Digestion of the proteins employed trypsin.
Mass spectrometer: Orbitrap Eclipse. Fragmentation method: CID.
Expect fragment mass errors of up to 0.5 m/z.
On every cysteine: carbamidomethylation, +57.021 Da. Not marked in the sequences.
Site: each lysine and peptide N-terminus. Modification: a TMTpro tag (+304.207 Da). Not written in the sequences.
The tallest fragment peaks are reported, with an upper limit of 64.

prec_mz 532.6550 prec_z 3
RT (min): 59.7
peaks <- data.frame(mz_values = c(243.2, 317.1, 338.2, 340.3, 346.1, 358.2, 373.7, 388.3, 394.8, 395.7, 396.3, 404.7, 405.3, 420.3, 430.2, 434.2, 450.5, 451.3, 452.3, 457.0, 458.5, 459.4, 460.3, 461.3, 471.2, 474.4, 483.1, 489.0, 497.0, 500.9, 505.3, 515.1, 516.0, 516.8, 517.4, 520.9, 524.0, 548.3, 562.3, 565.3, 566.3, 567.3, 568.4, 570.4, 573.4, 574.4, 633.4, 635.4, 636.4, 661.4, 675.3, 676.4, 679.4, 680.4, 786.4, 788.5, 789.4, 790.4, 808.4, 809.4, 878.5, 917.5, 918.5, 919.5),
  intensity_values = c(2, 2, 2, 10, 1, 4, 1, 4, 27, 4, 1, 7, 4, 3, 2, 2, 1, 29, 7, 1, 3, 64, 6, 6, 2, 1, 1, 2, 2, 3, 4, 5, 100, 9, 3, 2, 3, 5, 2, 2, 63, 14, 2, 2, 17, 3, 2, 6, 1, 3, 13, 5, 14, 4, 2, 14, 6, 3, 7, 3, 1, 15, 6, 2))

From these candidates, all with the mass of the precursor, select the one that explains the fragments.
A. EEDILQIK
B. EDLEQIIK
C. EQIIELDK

Answer C: EQIIELDK. Compare the matched b and y ions: 5 for A, 4 for B and 13 for C.

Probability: 0.99
Assigned peaks: 340.3 = y3(2+), 394.8 = b4(2+), 404.7 = y4(2+), 451.3 = y1, 459.4 = b5(2+), 461.3 = y5(2+), 516.0 = b6(2+), 548.3 = y2-18, 566.3 = y2, 567.3 = y2+i, 573.4 = b7(2+), 661.4 = y3-18, 675.3 = b3, 676.4 = b3+i, 679.4 = y3, 680.4 = y3+i, 788.5 = b4, 789.4 = b4+i, 808.4 = y4, 809.4 = y4+i, 917.5 = b5, 918.5 = b5+i